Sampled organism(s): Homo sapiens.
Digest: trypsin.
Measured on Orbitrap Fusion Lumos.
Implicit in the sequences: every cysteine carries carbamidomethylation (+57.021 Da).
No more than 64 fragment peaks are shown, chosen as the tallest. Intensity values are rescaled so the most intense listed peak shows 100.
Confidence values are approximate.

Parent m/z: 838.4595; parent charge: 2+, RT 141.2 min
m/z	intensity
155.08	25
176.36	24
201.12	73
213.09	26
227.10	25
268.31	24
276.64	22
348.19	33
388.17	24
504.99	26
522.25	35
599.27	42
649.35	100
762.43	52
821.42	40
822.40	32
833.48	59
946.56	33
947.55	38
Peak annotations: y5 = 649.35, y6 = 762.43, y7 = 833.48, y8 = 946.56, b6-H2O = 599.27, a2 = 201.12, int PE = 227.10
Putative peptide: DISAETLLALPELYK (0.90)
Mods: none | Elemental formula: C77H126N16O25 | Mass error: -2.1 ppm | Share of listed intensity explained: 52% | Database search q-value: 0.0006 | Source protein: Phospholipid-transporting ATPase VB (ATP10B, O94823) | Residues: 1168-1182 | Neutral mass: 1674.904 Da